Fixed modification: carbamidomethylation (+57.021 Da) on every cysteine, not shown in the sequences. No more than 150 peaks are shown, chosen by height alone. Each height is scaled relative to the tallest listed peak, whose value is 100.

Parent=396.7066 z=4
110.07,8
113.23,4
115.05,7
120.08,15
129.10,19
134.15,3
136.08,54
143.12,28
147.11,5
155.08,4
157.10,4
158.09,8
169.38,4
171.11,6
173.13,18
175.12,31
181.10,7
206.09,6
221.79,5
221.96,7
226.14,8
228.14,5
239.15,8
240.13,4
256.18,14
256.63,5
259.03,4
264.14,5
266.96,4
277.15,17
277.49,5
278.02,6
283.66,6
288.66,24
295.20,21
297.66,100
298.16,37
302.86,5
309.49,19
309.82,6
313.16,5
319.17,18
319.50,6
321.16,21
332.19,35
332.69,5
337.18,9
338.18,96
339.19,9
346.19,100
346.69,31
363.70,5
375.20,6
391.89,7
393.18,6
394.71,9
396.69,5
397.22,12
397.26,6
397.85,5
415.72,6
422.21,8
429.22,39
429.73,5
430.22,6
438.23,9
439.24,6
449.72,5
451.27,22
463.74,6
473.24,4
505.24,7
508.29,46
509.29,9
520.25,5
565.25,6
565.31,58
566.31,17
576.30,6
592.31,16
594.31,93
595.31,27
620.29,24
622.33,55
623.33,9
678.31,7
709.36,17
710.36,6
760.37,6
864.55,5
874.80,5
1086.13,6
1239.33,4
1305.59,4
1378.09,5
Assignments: 175.12 y1 +R, 338.18 y2 +Y, 451.27 y3 +L, 226.14 y3^2+, 508.29 y4 +G, 565.31 y5 +G, 622.33 y6 +G, 709.36 y7 +S, 256.18 b2 +VR, 594.31 b6, 297.66 b6^2+, 346.19 b7^2+ +P, 394.71 b8^2+ +P, 438.23 b9^2+ +S, 158.09 y1-17, 321.16 y2-17, 239.15 b2-17, 120.08 b2-17^2+, 576.30 b6-18, 288.66 b6-18^2+, 337.18 b7-18^2+, 429.22 b9-18^2+, 115.05 int GG, 143.12 int GL-28, 155.08 int GP, 171.11 int GL, 228.14 int GGL, 277.15 int LY, 110.07 Imm-H, 136.08 Imm-Y, 298.16 b6^2+ isotope, 339.19 y2 isotope, 346.69 b7^2+ isotope, 429.73 b9-18^2+ isotope, 509.29 y4 isotope, 595.31 b6 isotope, 623.33 y6 isotope, 710.36 y7 isotope
Likeliest peptide: VRHGSGPPSSGGGLYR, probability 99%
PTMs: none; Elemental formula: C67H106N24O21; Precursor error: +0.5 ppm; Share of listed intensity explained: 70%; Backbone bonds with an ion: 11 of 15; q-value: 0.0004; Protein: Chromobox protein homolog 8 (CBX8, Q9HC52); Residues: 307-322; Measured neutral mass: 1582.797 Da

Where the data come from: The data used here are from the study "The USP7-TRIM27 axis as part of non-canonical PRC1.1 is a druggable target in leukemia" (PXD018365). Sample organism: Homo sapiens. Conditions of this sample: strain: K562; genotype: expressing GFP-RING1B; treatment: vehicle (DMSO); extract: GFP-Trap pull-down. Enzyme used for proteolysis: trypsin. Spectra were acquired by HCD fragmentation; the instrument was Q Exactive.